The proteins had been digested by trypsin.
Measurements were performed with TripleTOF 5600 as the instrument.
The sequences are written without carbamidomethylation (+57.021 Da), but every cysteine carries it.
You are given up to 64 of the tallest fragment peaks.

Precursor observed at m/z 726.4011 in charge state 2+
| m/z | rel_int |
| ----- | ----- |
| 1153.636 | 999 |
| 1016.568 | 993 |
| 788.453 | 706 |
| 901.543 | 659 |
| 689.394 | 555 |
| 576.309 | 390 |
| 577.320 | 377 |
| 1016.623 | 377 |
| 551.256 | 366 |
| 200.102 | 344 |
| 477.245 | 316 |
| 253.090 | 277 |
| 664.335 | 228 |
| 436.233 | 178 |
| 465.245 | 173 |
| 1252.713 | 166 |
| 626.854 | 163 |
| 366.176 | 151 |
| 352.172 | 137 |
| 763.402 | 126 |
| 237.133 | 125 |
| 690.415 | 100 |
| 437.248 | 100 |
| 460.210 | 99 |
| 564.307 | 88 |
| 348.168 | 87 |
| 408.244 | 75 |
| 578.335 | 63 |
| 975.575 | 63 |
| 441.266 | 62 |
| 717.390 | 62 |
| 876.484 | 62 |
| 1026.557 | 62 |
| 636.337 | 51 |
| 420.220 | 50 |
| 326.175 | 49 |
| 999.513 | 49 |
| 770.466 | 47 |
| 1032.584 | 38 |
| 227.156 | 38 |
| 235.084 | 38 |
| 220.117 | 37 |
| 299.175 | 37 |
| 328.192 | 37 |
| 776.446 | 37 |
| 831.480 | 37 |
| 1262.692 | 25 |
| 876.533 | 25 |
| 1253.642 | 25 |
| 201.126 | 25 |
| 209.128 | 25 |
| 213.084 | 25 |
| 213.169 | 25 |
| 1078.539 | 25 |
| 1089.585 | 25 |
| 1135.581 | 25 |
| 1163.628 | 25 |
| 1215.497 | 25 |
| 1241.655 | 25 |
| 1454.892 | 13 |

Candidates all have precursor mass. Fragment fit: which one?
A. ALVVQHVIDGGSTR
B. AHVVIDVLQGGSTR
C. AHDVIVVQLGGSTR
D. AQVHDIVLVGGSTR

AQVHDIVLVGGSTR, candidate D. Count of matched b and y ions: 5 for A, 5 for B, 5 for C and 21 for D.

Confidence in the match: near certain
Assignments: y11 at 1153.636, y10 at 1016.568, y8 at 788.453, y9 at 901.543, y7 at 689.394, y6 at 576.309, y11 2+ at 577.320, b5 at 551.256, b2 at 200.102, y5 at 477.245, internal HD at 253.090, b6 at 664.335, b4 at 436.233, internal VHDI at 465.245, y12 at 1252.713, y12 2+ at 626.854, internal HDI at 366.176, b7 at 763.402, internal VH at 237.133, y5-NH3 at 460.210, b9 at 975.575, precursor-H2O 2+ at 717.390, b8 at 876.484, y4 at 420.220, y8-H2O at 770.466, b10 at 1032.584, b3 at 299.175, b11 at 1089.585